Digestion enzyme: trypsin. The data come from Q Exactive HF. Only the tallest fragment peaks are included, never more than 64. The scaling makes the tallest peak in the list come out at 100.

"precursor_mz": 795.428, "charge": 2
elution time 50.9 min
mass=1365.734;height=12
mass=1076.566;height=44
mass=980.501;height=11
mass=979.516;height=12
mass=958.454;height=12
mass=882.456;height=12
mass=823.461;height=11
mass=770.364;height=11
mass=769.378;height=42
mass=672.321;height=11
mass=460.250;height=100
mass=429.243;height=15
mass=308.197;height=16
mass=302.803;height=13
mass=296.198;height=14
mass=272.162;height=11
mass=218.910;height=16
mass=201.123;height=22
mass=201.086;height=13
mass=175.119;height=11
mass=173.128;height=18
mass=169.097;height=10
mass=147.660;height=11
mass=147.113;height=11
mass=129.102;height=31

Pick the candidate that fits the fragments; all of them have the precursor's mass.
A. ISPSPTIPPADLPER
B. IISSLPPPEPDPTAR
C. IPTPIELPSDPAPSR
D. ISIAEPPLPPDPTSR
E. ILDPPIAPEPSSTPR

(D)
In terms of matched b and y ions, the counts are 3 for A, 1 for B, 1 for C, 8 for D and 2 for E.

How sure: 99%
Ions assigned: 173.13 is a2; 175.12 is y1; 201.09 is AE internal; 201.12 is b2; 296.20 is b3-18; 308.20 is PPL internal; 460.25 is y4; 672.32 is y6; 769.38 is y7; 882.46 is y8; 979.52 is y9; 1076.57 is y10